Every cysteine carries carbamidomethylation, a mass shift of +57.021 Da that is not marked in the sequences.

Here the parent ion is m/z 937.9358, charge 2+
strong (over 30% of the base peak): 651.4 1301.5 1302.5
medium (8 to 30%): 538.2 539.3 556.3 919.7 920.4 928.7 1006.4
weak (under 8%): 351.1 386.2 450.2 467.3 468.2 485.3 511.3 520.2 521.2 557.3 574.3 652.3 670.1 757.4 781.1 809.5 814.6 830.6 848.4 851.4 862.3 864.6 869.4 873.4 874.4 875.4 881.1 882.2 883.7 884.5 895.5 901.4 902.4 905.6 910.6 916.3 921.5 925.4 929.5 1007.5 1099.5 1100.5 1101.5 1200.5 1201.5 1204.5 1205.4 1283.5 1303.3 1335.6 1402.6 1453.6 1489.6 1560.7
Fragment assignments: {"1006.4": "y9", "1204.5": "y11", "1301.5": "y12", "651.4": "y12^2+", "1402.6": "y13", "1489.6": "y14", "1560.7": "y15", "830.6": "y16^2+", "574.3": "b6", "869.4": "b9", "1283.5": "y12-H2O", "556.3": "b6-H2O", "851.4": "b9-H2O", "1453.6": "b14-H2O", "928.7": "p-H2O^2+", "1007.5": "y9 isotope", "1205.4": "y11 isotope", "1302.5": "y12 isotope"}
Interpretation: NTVASTPPTPTCEDAASR - 0.90
Calculated monoisotopic mass: 1873.8476 Da
Share of listed intensity explained: 58%
Stretches of unproven order: N1-T2, P8-T9, P10-R18

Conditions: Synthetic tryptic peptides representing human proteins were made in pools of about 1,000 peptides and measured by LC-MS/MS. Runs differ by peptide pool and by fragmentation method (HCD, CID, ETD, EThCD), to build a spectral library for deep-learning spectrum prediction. Sample details: run type: standard; material: synthetic tryptic peptide pool. Spectra were recorded on Orbitrap Fusion ETD using CID fragmentation. Fragment m/z values are accurate only to about 0.5. Material: synthetic peptides.